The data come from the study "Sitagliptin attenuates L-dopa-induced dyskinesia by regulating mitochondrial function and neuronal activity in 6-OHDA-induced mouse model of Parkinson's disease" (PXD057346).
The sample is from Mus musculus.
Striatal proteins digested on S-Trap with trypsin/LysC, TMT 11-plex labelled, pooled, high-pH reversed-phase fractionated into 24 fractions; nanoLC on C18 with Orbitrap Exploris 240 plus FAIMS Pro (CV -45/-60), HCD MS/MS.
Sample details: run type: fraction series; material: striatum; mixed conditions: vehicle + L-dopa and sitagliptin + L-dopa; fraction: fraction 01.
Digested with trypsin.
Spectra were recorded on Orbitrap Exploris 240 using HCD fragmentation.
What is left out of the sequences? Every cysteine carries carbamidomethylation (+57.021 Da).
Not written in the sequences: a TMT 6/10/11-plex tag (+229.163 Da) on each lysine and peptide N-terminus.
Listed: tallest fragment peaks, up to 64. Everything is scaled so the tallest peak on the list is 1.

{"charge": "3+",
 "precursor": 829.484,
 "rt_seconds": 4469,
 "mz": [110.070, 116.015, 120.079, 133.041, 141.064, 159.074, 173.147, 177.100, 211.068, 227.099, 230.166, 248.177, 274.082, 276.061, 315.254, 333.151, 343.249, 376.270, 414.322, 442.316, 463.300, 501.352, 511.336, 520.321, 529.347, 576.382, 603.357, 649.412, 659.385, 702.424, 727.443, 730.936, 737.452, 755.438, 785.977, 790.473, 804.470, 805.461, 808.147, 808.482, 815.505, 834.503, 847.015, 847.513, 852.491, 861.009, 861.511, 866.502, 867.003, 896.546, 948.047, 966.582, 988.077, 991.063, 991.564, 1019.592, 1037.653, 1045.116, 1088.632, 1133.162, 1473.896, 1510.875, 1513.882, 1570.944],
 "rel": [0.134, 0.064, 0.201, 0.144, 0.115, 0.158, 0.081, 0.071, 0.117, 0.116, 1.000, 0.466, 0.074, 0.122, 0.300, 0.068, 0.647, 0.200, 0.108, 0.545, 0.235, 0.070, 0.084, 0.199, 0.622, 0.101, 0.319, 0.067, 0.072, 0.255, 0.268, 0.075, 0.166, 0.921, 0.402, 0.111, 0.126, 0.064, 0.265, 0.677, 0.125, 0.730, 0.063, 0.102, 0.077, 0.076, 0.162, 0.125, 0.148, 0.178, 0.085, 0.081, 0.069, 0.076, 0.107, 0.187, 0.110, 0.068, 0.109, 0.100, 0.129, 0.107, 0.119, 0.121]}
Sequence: LVSPEPPPKGFLVM(ox)GSK
Posterior probability: 99%
Modified residues: oxidation on M14; Elemental formula: C107[13C]12H195N22[15N]3O29S; Explained intensity: 69%; Backbone bonds with an ion: 12 of 16; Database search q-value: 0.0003; Protein: Band 4.1-like protein 1 (Epb41l1, Q9Z2H5); Residues: 376-392; Neutral mass: 2485.430 Da
Fragment ions: imm(F) = 120.079; internal PE = 227.099; intact tag = 230.166; a1 = 315.254; b1 = 343.249; y1 = 376.270; a2 = 414.322; b2 = 442.316; y2 = 463.300; a3 = 501.352; b3-H2O = 511.336; y3 = 520.321; b3 = 529.347; y4-CH4SO = 603.357; internal PPPK = 649.412; b9^2+ = 702.424; a5 = 727.443; b10^2+ = 730.936; b5 = 755.438; b11^2+ = 804.470; p-CH4SO^3+ = 808.147; p-CH4SO^3+ isotope = 808.482; y6-CH4SO = 815.505; y12-CH4SO^2+ = 834.503; b6 = 852.491; b12^2+ = 861.009; y12^2+ = 866.502; y12^2+ isotope = 867.003; y8-CH4SO = 1019.592; y10-CH4SO = 1473.896; y11-CH4SO = 1570.944